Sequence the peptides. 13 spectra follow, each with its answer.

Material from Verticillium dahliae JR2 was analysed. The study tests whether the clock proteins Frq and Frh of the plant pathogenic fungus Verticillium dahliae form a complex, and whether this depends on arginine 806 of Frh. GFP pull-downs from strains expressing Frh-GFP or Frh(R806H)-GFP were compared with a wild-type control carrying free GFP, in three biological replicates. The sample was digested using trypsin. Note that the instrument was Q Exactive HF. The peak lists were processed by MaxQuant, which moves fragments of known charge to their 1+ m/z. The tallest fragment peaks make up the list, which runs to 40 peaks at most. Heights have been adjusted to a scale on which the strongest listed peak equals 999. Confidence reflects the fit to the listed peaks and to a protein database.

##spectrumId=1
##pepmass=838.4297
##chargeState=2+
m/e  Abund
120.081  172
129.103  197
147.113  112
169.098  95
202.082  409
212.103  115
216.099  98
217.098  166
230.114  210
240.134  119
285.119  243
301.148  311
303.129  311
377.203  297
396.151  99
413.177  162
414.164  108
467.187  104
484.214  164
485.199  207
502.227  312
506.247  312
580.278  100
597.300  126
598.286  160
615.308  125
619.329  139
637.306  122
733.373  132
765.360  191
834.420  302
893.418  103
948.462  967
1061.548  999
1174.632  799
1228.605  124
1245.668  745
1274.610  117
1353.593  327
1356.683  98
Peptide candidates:
#1 SNTQALINTNIETEK (confident)
Explained intensity: 81% | Protein: PH domain-containing protein (BJF96_g2798, A0A2J8E8X4) | Observed mass: 1674.845 Da
Fragment annotation: 129.103 is y1-H2O+, 147.113 is y1+, 202.082 is b2+, 212.103 is internal TQ-H2O, 216.099 is internal NT, 230.114 is internal TQ, 285.119 is b3-H2O+, 301.148 is internal TQA, 303.129 is b3+, 377.203 is y3+, 413.177 is b4-H2O+, 414.164 is b4-NH3+, 484.214 is b5-H2O+, 485.199 is b5-NH3+, 502.227 is b5+, 506.247 is y4+, 597.300 is b6-H2O+, 598.286 is b6-NH3+, 615.308 is b6+, 619.329 is y5+, 733.373 is y6+, 834.420 is y7+, 948.462 is y8+, 1061.548 is y9+, 1174.632 is y10+, 1245.668 is y11+

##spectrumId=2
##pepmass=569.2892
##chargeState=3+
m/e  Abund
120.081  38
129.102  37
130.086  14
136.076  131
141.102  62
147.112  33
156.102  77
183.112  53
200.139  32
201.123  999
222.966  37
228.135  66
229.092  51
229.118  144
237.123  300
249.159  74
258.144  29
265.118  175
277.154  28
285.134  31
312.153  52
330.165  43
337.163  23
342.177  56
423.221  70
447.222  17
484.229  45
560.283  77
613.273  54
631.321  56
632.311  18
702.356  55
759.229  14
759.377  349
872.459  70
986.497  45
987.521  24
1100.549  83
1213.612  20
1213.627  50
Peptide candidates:
#1 DITYLNNLGAAHFEK (confident)
Explained intensity: 88% | Protein: STI1 domain-containing protein (BJF96_g9530, A0A2J8DBF0) | Observed mass: 1704.846 Da
Fragment annotation: 120.081 is Imm-F, 129.102 is y1-H2O+, 130.086 is y1-NH3+, 136.076 is Imm-Y, 147.112 is y1+, 200.139 is internal LN-CO, 201.123 is a2+, 228.135 is internal LN, 229.092 is internal NN, 229.118 is b2+, 237.123 is internal TY-CO, 249.159 is internal YL-CO, 258.144 is y2-H2O+, 265.118 is internal TY, 277.154 is internal YL, 285.134 is internal HF, 312.153 is b3-H2O+, 330.165 is b3+, 337.163 is internal GAAH, 342.177 is internal LNN, 423.221 is y3+, 560.283 is y4+, 631.321 is y5+, 702.356 is y6+, 759.377 is y7+, 872.459 is y8+, 986.497 is y9+, 1100.549 is y10+, 1213.627 is y11+

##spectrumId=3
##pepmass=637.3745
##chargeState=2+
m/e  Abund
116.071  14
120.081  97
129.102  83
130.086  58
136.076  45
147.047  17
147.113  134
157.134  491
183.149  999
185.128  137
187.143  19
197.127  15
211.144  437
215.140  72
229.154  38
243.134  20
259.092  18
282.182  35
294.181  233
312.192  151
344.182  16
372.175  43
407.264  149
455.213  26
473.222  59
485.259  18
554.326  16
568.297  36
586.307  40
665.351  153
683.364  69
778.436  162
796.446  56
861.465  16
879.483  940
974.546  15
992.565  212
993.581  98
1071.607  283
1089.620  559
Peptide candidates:
#1 ALPLTLEELFK (confident)
Explained intensity: 93% | Observed mass: 1272.734 Da
Fragment annotation: 120.081 is Imm-F, 129.102 is y1-H2O+, 130.086 is y1-NH3+, 147.113 is y1+, 157.134 is a2+, 183.149 is internal LP-CO, 185.128 is b2+, 187.143 is internal LT-CO, 197.127 is internal LT-H2O, 211.144 is internal LP, 215.140 is internal LT, 243.134 is internal LE, 259.092 is internal EE, 282.182 is b3+, 294.181 is y2+, 312.192 is internal PLT, 344.182 is internal TLE, 372.175 is internal LEE, 407.264 is y3+, 473.222 is internal TLEE, 485.259 is internal LEEL, 665.351 is y5+, 683.364 is internal PLTLEE, 778.436 is y6+, 861.465 is y7-H2O+, 879.483 is y7+, 992.565 is y8+, 1071.607 is y9-H2O+, 1089.620 is y9+

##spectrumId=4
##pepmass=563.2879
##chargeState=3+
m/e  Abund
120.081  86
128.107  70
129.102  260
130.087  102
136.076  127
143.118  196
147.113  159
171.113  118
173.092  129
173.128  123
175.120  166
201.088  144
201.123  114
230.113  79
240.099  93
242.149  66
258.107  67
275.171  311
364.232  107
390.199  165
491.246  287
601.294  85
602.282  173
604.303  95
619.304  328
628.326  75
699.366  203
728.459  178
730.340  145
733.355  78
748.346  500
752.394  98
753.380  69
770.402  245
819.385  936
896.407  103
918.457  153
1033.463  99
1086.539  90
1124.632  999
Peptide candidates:
#1 VTQEGLAAVAEQTDGAK (confident)
Explained intensity: 71% | Protein: Tetratricopeptide SHNi-TPR domain-containing protein (BJF96_g7130, A0A2J8BY16) | Observed mass: 1686.842 Da
Fragment annotation: 129.102 is y1-H2O+, 130.087 is y1-NH3+, 143.118 is internal GL-CO, 147.113 is y1+, 171.113 is internal GL, 173.092 is internal AE-CO, 173.128 is a2+, 201.088 is internal AE, 201.123 is b2+, 230.113 is internal TQ, 240.099 is internal QE-H2O, 242.149 is internal GLA, 258.107 is internal QE, 275.171 is y3+, 390.199 is y4+, 491.246 is y5+, 601.294 is y6-H2O+, 602.282 is y6-NH3+, 619.304 is y6+, 628.326 is b6+, 699.366 is b7+, 730.340 is y7-H2O+, 748.346 is y7+, 752.394 is b8-H2O+, 753.380 is b8-NH3+, 770.402 is b8+, 819.385 is y8+, 918.457 is y9+

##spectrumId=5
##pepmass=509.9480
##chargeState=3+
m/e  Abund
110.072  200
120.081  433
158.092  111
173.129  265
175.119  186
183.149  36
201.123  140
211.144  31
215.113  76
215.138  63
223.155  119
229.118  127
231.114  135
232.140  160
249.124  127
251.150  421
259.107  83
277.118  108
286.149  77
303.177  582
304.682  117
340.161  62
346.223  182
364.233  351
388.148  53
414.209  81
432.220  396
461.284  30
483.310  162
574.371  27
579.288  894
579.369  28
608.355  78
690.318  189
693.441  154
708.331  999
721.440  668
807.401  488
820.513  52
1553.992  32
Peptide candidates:
#1 HLLFPLVEFEAGR (confident)
Explained intensity: 90% | Protein: Eukaryotic translation initiation factor 3 subunit E (INT6, A0A2J8ET61) | Observed mass: 1526.822 Da
Fragment annotation: 110.072 is Imm-H, 120.081 is Imm-F, 158.092 is y1-NH3+, 175.119 is y1+, 183.149 is internal PL-CO, 201.123 is internal VE-CO, 211.144 is internal PL, 215.113 is y2-NH3+, 223.155 is a2+, 229.118 is internal VE, 232.140 is y2+, 249.124 is internal EF-CO, 251.150 is b2+, 259.107 is internal EF-H2O, 277.118 is internal EF, 286.149 is y3-NH3+, 303.177 is y3+, 304.682 is b5++, 346.223 is b3-H2O+, 364.233 is b3+, 414.209 is y4-H2O+, 432.220 is y4+, 579.288 is y5+, 608.355 is b5+, 690.318 is y6-H2O+, 693.441 is a6+, 708.331 is y6+, 721.440 is b6+, 807.401 is y7+, 820.513 is b7+

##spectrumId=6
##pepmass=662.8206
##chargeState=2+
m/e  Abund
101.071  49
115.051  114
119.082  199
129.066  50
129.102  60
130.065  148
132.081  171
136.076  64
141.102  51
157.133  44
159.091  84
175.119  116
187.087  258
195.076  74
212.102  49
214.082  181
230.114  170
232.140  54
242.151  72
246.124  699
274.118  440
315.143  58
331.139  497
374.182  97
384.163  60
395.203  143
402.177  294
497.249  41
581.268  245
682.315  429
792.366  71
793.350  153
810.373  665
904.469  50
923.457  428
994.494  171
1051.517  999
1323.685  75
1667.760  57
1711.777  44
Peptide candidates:
#1 SWGAIQTGEYGR (confident)
Explained intensity: 80% | Protein: Uncharacterized protein (BJF96_g4791, A0AA45ALK4) | Observed mass: 1323.627 Da
Fragment annotation: 101.071 is Imm-Q, 129.066 is internal GA, 136.076 is Imm-Y, 159.091 is Imm-W, 175.119 is y1+, 212.102 is internal QT-H2O, 230.114 is internal QT, 232.140 is y2+, 242.151 is internal IQ, 246.124 is a2+, 274.118 is b2+, 315.143 is internal WGA, 331.139 is b3+, 374.182 is a4+, 384.163 is b4-H2O+, 395.203 is y3+, 402.177 is b4+, 497.249 is b5-H2O+, 581.268 is y5+, 682.315 is y6+, 792.366 is y7-H2O+, 793.350 is y7-NH3+, 810.373 is y7+, 923.457 is y8+, 994.494 is y9+, 1051.517 is y10+

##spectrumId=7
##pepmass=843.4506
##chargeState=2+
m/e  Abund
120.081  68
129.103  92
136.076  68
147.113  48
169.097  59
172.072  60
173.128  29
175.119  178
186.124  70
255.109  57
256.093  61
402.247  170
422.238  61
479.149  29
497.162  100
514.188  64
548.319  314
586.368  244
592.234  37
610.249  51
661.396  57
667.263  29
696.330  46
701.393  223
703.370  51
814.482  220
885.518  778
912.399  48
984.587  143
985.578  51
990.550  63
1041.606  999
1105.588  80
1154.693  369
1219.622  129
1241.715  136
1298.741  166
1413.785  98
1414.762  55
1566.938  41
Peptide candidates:
#1 NGTDGSLGVAIDAIGAVR (fairly confident)
Explained intensity: 70% | Protein: Phospho-2-dehydro-3-deoxyheptonate aldolase (BJF96_g4741, A0A2J8FQD2) | Observed mass: 1684.887 Da
Fragment annotation: 172.072 is b2+, 175.119 is y1+, 255.109 is b3-H2O+, 256.093 is b3-NH3+, 402.247 is y4+, 514.188 is b6-H2O+, 586.368 is y6+, 701.393 is y7+, 814.482 is y8+, 885.518 is y9+, 984.587 is y10+, 1041.606 is y11+, 1154.693 is y12+, 1241.715 is y13+, 1298.741 is y14+, 1413.785 is y15+

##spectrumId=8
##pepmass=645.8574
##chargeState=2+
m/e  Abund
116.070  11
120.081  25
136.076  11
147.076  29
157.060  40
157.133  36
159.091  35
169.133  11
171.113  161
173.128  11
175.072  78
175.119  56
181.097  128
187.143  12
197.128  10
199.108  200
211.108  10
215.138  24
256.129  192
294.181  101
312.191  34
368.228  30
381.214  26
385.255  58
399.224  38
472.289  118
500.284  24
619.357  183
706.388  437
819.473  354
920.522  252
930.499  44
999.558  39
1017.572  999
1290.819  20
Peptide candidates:
#1 SSVPTLSFSPLR (confident)
Explained intensity: 95% | Observed mass: 1289.700 Da
Fragment annotation: 120.081 is Imm-F, 147.076 is a2+, 157.060 is b2-H2O+, 169.133 is internal VP-CO, 171.113 is internal PT-CO, 175.072 is b2+, 175.119 is y1+, 181.097 is internal PT-H2O, 187.143 is internal TL-CO, 197.128 is internal VP, 199.108 is internal PT, 215.138 is internal TL, 256.129 is b3-H2O+, 294.181 is internal PTL-H2O, 312.191 is internal PTL, 368.228 is y3-NH3+, 385.255 is y3+, 399.224 is internal PTLS, 472.289 is y4+, 500.284 is y9-H2O++, 619.357 is y5+, 706.388 is y6+, 819.473 is y7+, 920.522 is y8+, 999.558 is y9-H2O+, 1017.572 is y9+

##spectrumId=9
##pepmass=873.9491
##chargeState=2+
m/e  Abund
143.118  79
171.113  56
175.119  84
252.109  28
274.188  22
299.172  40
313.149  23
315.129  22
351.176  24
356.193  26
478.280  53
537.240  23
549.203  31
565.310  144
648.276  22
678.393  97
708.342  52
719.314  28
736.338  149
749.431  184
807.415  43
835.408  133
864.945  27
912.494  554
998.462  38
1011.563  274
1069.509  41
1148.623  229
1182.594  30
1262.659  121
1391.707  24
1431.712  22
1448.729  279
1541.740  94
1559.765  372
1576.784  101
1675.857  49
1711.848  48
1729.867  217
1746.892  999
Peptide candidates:
#1 AVQGENHVYALSGFVR (confident)
Explained intensity: 91% | Protein: 40S ribosomal protein S21 (BJF96_g9534, A0A2J8BQT4) | Observed mass: 1745.884 Da
Fragment annotation: 143.118 is a2+, 171.113 is b2+, 175.119 is y1+, 252.109 is internal NH, 274.188 is y2+, 299.172 is b3+, 315.129 is internal QGE, 351.176 is internal NHV, 356.193 is b4+, 478.280 is y4+, 565.310 is y5+, 678.393 is y6+, 708.342 is a7+, 719.314 is b7-NH3+, 736.338 is b7+, 749.431 is y7+, 807.415 is a8+, 835.408 is b8+, 864.945 is precursor-H2O++, 912.494 is y8+, 998.462 is b9+, 1011.563 is y9+, 1069.509 is b10+, 1148.623 is y10+, 1182.594 is b11+, 1262.659 is y11+, 1391.707 is y12+, 1431.712 is y13-NH3+, 1448.729 is y13+, 1559.765 is y14-NH3+, 1576.784 is y14+, 1675.857 is y15+, 1746.892 is precursor+

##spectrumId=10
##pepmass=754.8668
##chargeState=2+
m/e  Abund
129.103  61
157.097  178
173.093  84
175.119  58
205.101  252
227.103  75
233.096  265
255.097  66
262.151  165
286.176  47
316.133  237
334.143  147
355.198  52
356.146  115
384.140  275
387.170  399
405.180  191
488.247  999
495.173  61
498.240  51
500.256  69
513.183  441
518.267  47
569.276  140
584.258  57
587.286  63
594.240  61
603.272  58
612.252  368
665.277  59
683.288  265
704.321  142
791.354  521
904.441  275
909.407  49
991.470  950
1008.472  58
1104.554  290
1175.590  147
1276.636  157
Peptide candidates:
#1 TMTAISLSTDPESR (confident)
Explained intensity: 71% | Protein: Ornithine aminotransferase (BJF96_g1823, A0A2J8F4Y4) | Observed mass: 1507.719 Da
Fragment annotation: 173.093 is internal TA, 175.119 is y1+, 205.101 is a2+, 227.103 is internal PE, 233.096 is b2+, 262.151 is y2+, 286.176 is internal TAI, 316.133 is b3-H2O+, 334.143 is b3+, 387.170 is b4-H2O+, 405.180 is b4+, 488.247 is y4+, 500.256 is b5-H2O+, 518.267 is b5+, 587.286 is b6-H2O+, 603.272 is y5+, 704.321 is y6+, 791.354 is y7+, 904.441 is y8+, 991.470 is y9+, 1104.554 is y10+, 1175.590 is y11+, 1276.636 is y12+

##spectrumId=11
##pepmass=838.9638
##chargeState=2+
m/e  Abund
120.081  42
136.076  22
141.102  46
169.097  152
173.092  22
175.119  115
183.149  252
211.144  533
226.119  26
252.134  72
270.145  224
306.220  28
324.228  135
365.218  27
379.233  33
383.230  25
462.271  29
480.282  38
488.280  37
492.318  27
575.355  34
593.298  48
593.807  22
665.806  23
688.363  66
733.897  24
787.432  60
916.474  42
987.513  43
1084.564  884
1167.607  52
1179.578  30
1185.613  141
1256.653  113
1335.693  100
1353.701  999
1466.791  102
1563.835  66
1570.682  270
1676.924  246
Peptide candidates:
#1 IPLPATPAEVAEVVDR (confident)
Explained intensity: 90% | Observed mass: 1675.913 Da
Fragment annotation: 141.102 is internal PA-CO, 169.097 is internal PA, 173.092 is internal AT, 175.119 is y1+, 183.149 is a2+, 211.144 is b2+, 252.134 is internal PAT-H2O, 270.145 is internal PAT, 306.220 is b3-H2O+, 324.228 is b3+, 379.233 is internal PLPA, 383.230 is internal LPAT, 480.282 is internal PLPAT, 488.280 is y4+, 492.318 is b5+, 575.355 is b6-H2O+, 688.363 is y6+, 733.897 is y14++, 787.432 is y7+, 916.474 is y8+, 987.513 is y9+, 1084.564 is y10+, 1167.607 is y11-H2O+, 1185.613 is y11+, 1256.653 is y12+, 1335.693 is y13-H2O+, 1353.701 is y13+, 1466.791 is y14+, 1563.835 is y15+, 1676.924 is precursor+

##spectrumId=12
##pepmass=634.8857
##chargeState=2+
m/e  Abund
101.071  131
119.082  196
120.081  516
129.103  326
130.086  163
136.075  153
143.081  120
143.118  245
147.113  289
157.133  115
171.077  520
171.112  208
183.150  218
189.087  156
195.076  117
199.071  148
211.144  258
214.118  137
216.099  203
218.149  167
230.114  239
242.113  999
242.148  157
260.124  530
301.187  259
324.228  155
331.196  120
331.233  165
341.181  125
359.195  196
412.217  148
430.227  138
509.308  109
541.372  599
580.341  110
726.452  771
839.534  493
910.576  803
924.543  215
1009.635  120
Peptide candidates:
#1 STAVALGQPILAK (fairly confident)
Explained intensity: 76% | Protein: 3-ketoacyl-CoA thiolase (BJF96_g5580, A0A2J8C2M8) | Observed mass: 1267.757 Da
Fragment annotation: 101.071 is Imm-Q, 129.103 is y1-H2O+, 130.086 is y1-NH3+, 143.118 is internal AV-CO, 147.113 is y1+, 171.077 is b2-H2O+, 171.112 is internal AV, 183.150 is internal PI-CO, 189.087 is b2+, 211.144 is internal PI, 218.149 is y2+, 242.113 is b3-H2O+, 242.148 is internal AVA, 260.124 is b3+, 324.228 is internal PIL, 331.196 is a4+, 331.233 is y3+, 341.181 is b4-H2O+, 359.195 is b4+, 412.217 is b5-H2O+, 430.227 is b5+, 541.372 is y5+, 726.452 is y7+, 839.534 is y8+, 910.576 is y9+, 1009.635 is y10+

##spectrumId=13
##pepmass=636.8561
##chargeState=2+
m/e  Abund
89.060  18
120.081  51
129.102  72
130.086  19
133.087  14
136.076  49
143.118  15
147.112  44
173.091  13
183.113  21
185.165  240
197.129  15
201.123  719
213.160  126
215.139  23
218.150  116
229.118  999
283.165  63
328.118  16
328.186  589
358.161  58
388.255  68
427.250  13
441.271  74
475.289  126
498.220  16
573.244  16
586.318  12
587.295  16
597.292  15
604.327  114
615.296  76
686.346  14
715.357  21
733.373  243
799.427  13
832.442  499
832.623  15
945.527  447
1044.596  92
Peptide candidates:
#1 DLVIVEESGIAK (confident)
Explained intensity: 90% | Protein: Alanine--tRNA ligase (ALA1, A0A2J8DPF8) | Observed mass: 1271.698 Da
Fragment annotation: 129.102 is y1-H2O+, 130.086 is y1-NH3+, 147.112 is y1+, 185.165 is internal LV-CO, 201.123 is a2+, 213.160 is internal LV, 218.150 is y2+, 229.118 is b2+, 328.186 is b3+, 358.161 is internal VEE, 388.255 is y4+, 441.271 is b4+, 475.289 is y5+, 586.318 is y6-H2O+, 604.327 is y6+, 715.357 is y7-H2O+, 733.373 is y7+, 832.442 is y8+, 945.527 is y9+, 1044.596 is y10+